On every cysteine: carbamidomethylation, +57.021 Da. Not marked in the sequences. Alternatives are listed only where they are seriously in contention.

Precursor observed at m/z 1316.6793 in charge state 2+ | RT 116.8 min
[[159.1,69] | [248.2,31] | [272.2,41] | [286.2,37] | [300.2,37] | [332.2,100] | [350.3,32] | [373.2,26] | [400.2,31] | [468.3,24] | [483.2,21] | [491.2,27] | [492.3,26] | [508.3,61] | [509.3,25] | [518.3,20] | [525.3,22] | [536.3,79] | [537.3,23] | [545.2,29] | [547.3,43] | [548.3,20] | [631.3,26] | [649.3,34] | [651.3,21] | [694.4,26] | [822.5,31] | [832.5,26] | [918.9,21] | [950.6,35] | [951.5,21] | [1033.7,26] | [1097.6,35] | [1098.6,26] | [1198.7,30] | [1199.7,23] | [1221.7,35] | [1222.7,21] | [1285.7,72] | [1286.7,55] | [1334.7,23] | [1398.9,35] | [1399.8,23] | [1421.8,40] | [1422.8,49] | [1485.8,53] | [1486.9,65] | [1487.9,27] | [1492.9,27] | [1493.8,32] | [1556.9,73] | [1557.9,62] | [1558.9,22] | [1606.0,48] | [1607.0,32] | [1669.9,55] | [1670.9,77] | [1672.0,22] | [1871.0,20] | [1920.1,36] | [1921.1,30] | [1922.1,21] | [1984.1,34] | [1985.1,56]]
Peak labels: immonium W at 159.1 | y2 at 248.2 | b3-H2O at 332.2 | b3 at 350.3 | b4-H2O at 518.3 | b4 at 536.3 | b4 isotope at 537.3 | y4 at 547.3 | y4 isotope at 548.3 | b5-H2O at 631.3 | b5 at 649.3 | y5 at 694.4 | y6 at 822.5 | b8-H2O at 832.5 | y7 at 950.6 | y7 isotope at 951.5 | y8 at 1097.6 | y8 isotope at 1098.6 | y9 at 1198.7 | y9 isotope at 1199.7 | y10 at 1285.7 | y10 isotope at 1286.7 | y11 at 1398.9 | y11 isotope at 1399.8 | y12 at 1485.8 | y13 at 1556.9 | y13 isotope at 1557.9 | y14 at 1669.9 | y18 at 1984.1
Peptide candidates:
* YSVWIGGSILASLSTFQQM[+15.9949]WITK 99%
Precursor mass error: +1.3 ppm
Explained intensity: 51%
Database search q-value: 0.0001
From protein: Actin, alpha skeletal muscle (ACTA1, P68133)
Location: 339-361

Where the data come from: This one is from Homo sapiens. Sample conditions: material: skeletal muscle biopsy; clinical group: healthy (no neuromuscular disorder); extract: whole tissue protein lysate, tryptic digest. The proteins were cleaved with trypsin. Data were collected with HCD fragmentation on Orbitrap Fusion Lumos. Fragment m/z values are accurate only to about 0.5.